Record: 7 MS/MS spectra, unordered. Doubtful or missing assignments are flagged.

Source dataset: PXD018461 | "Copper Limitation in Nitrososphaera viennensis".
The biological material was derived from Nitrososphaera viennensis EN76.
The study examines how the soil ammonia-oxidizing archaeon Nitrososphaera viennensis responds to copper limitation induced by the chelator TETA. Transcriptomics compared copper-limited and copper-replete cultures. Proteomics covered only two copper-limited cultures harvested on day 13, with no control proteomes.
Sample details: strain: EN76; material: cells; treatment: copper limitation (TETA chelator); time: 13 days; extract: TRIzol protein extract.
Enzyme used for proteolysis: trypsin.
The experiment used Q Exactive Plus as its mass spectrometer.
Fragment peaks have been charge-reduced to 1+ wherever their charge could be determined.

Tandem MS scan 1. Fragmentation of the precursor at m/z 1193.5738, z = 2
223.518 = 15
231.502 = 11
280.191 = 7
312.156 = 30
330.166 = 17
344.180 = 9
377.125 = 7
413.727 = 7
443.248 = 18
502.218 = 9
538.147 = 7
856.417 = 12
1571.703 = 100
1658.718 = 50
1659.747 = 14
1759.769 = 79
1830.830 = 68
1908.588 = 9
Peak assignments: {"y8+": 856.42, "y14+": 1571.70, "y15+": 1658.72, "y16+": 1759.77, "y17+": 1830.83, "b3+": 330.17, "b4+": 443.25, "b3-H2O+": 312.16, "int TEI": 344.18}
Potential peptides:
1) VTEILATSPTSWEDAVDN[Ammonia-loss]GLER [35%]

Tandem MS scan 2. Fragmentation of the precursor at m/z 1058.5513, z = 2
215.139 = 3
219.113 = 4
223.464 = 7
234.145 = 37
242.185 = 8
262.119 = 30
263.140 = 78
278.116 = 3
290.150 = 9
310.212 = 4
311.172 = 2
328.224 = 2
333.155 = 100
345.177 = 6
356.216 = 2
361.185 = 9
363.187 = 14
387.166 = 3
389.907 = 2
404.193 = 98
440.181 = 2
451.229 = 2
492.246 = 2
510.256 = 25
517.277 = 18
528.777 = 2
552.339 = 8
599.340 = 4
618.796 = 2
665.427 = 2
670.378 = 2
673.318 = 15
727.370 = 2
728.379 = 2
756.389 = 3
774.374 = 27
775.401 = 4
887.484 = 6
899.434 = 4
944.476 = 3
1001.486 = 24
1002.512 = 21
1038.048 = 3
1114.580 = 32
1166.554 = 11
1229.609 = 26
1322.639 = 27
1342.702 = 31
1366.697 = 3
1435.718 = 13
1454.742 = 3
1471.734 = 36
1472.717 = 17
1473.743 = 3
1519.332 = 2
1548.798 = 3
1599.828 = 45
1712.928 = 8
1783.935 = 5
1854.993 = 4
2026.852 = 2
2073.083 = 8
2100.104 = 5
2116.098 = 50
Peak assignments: {"y2+": 234.15, "y3+": 363.19, "y4+": 510.26, "y5+": 673.32, "y6+": 774.37, "y8+": 944.48, "y9+": 1001.49, "y10+": 1114.58, "y11+": 1229.61, "y12+": 1342.70, "y13+": 1471.73, "y14+": 1599.83, "y15+": 1712.93, "y16+": 1783.94, "y17+": 1854.99, "b2+": 262.12, "b3+": 333.16, "b4+": 404.19, "b5+": 517.28, "b9+": 1002.51, "y3-H2O+": 345.18, "y4-H2O+": 492.25, "y13-H2O++": 727.37, "precursor+": 2116.10, "int IT": 215.14, "int FA": 219.11, "int LK": 242.19, "int FAA": 290.15, "int YFE": 440.18}
Potential peptides:
1) [Carbamyl]-AFAALKELDLGGITYFESK [90%]

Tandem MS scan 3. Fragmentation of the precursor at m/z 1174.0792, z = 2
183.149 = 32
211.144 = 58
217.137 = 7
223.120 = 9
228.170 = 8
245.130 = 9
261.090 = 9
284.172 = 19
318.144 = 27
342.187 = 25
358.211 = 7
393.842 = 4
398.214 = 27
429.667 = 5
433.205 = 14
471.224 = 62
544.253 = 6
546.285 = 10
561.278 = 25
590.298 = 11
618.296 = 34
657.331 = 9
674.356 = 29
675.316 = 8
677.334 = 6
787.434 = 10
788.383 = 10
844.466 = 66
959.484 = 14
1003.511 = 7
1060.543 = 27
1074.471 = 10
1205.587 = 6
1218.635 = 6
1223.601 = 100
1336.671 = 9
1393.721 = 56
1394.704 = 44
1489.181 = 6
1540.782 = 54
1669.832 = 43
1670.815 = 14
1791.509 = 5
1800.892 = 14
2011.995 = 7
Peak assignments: {"y2+": 284.17, "y3+": 398.21, "y4+": 561.28, "y5+": 674.36, "y6+": 787.43, "y7+": 844.47, "y8+": 959.48, "y9+": 1060.54, "y10+": 1223.60, "y11+": 1336.67, "y12+": 1393.72, "y13+": 1540.78, "y14+": 1669.83, "y15+": 1800.89, "b4+": 433.21, "b5+": 546.29, "b6+": 677.33, "y4-NH3+": 544.25, "y5-NH3+": 657.33, "y10-H2O+": 1205.59, "b3-H2O+": 318.14, "int PL-CO": 183.15, "int PL": 211.14, "int FP": 245.13, "int ME": 261.09, "int PLM": 342.19, "int FPL": 358.21, "int PLME": 471.22, "int PLMEF": 618.30, "int PLMEFG": 675.32}
Potential peptides:
1) STFPLMEFGIYTDGILYNHK at M+1 [99%]

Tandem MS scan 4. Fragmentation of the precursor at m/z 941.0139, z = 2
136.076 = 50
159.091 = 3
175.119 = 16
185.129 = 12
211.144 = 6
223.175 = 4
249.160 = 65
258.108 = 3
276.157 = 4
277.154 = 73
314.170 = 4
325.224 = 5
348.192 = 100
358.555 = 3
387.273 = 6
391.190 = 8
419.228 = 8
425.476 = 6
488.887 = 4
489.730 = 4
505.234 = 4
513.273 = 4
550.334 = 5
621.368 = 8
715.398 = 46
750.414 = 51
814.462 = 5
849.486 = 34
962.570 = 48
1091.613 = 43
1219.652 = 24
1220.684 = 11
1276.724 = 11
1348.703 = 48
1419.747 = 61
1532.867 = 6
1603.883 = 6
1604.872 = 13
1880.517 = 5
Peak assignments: {"y1+": 175.12, "y3+": 387.27, "y4+": 550.33, "y5+": 621.37, "y6+": 750.41, "y7+": 849.49, "y8+": 962.57, "y9+": 1091.61, "y10+": 1219.65, "y11+": 1348.70, "y12+": 1419.75, "y14+": 1603.88, "b2+": 277.15, "b3+": 348.19, "a2+": 249.16, "int IA": 185.13, "int EQ": 258.11, "int LAE": 314.17, "Y immonium": 136.08}
Potential peptides:
1) YIALAEQELVEAYVLR at M+1 [99%]

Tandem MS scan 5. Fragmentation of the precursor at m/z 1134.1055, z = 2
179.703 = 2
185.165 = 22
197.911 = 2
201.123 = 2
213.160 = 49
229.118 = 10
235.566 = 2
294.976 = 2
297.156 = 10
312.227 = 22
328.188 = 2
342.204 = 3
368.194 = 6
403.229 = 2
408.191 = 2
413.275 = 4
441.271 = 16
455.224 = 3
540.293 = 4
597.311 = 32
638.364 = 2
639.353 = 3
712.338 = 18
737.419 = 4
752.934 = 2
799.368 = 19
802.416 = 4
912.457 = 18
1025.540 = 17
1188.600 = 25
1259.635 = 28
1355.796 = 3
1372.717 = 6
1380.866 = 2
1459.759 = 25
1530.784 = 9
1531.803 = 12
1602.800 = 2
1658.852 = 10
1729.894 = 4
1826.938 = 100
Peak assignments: {"y4+": 403.23, "y5+": 540.29, "y6+": 597.31, "y7+": 712.34, "y8+": 799.37, "y9+": 912.46, "y10+": 1025.54, "y11+": 1188.60, "y12+": 1259.64, "y13+": 1372.72, "y14+": 1459.76, "y15+": 1530.78, "y17+": 1658.85, "y18+": 1729.89, "y19+": 1826.94, "b2+": 213.16, "b3+": 312.23, "b4+": 441.27, "b8+": 737.42, "a2+": 185.17, "a4+": 413.28, "int SL": 201.12, "int VE": 229.12, "int PAGA": 297.16, "int VVE": 328.19, "int PAGAA": 368.19, "int PAGAAS": 455.22}
Potential peptides:
1) LVVEPAGAASLAYLLSN[Deamidated]GHQAGK [99%]

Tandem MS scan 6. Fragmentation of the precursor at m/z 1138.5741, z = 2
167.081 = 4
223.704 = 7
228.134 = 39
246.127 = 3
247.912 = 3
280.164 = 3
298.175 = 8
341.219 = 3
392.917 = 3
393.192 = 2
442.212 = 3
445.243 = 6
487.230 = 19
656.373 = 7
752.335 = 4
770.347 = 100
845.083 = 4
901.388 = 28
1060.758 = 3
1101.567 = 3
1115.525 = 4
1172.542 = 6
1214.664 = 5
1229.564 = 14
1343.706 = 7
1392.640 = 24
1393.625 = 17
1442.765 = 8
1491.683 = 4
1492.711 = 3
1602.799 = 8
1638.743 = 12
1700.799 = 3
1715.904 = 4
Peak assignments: {"y4+": 487.23, "y7+": 770.35, "y8+": 901.39, "y10+": 1115.53, "y11+": 1172.54, "y12+": 1229.56, "y13+": 1392.64, "y14+": 1491.68, "y15+": 1638.74, "b2+": 228.13, "b3+": 341.22, "y7-H2O+": 752.34, "int LPS-H2O": 280.16, "int LPS": 298.18, "int PSIF": 445.24}
Potential peptides:
1) LNLPSIFVYGGTIMPGEWN[Ammonia-loss]GK [70%]

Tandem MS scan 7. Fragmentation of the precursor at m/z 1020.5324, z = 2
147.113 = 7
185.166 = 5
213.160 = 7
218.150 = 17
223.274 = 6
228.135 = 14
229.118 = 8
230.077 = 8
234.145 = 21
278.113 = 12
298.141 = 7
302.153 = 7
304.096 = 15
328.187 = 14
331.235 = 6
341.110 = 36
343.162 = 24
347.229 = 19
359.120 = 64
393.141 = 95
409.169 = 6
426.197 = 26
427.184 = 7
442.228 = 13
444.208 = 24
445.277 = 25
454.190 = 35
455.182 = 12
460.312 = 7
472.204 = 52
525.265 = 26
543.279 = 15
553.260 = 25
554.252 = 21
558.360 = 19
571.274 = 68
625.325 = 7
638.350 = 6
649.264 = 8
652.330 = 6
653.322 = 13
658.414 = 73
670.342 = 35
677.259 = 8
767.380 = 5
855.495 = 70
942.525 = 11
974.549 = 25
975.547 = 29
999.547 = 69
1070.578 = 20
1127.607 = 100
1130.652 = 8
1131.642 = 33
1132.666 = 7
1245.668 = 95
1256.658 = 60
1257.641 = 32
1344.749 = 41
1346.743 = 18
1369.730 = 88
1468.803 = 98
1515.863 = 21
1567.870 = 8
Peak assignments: {"y1+": 147.11, "y2+": 218.15, "y3+": 331.24, "y4+": 445.28, "y5+": 558.36, "y8+": 855.50, "y9+": 942.53, "y10+": 999.55, "y11+": 1070.58, "y12+": 1127.61, "y13+": 1256.66, "y14+": 1369.73, "y15+": 1468.80, "y16+": 1567.87, "b3+": 359.12, "b4+": 472.20, "b5+": 571.27, "b6+": 670.34, "b3-H2O+": 341.11, "b4-H2O+": 454.19, "b4-NH3+": 455.18, "b5-H2O+": 553.26, "b5-NH3+": 554.25, "b6-H2O+": 652.33, "a4+": 444.21, "a5+": 543.28, "int LV-CO": 185.17, "int LV": 213.16, "int IN": 228.14, "int DL": 229.12, "int ND": 230.08, "int PAE": 298.14, "int DLV": 328.19, "int NDL": 343.16, "int NDLV": 442.23, "int PAEIN": 525.27, "int PAEINI": 638.35}
Potential peptides:
1) ENDLVVIEGAGSPAEINIAK at M+1 [90%]